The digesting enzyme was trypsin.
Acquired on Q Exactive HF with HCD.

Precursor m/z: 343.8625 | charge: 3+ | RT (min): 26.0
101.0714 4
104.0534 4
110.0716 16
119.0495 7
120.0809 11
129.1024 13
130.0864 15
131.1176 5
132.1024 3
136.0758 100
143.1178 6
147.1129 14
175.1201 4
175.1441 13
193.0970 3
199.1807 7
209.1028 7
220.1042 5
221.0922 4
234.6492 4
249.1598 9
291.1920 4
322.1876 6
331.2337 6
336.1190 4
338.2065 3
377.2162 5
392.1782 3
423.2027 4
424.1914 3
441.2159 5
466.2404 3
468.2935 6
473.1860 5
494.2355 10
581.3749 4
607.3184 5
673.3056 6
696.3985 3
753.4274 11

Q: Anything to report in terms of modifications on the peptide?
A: Nope.

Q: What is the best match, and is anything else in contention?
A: {"IYGDLHALK": "99%"}

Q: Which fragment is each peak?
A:
| m/z | ion |
|---|---|
| 136.08 | Y immonium |
| 110.07 | H immonium |
| 130.09 | y(1)-NH3 |
| 147.11 | y(1) |
| 129.10 | y(1)-H2O |
| 753.43 | y(7) |
| 249.16 | a(2) |
| 209.10 | int(HA) |
| 331.23 | y(3) |
| 468.29 | y(4) |
| 322.19 | int(LHA) |
| 377.22 | y(7)++ |
| 291.19 | y(5)++ |
| 581.37 | y(5) |
| 336.12 | int(YGD) |
| 234.65 | y(4)++ |
| 221.09 | int(YG) |
| 696.40 | y(6) |
| 193.10 | int(YG-CO) |

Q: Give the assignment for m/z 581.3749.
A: Peak at m/z 581.3749, assigned y(5): the last 5 residues (LHALK), charge 1+.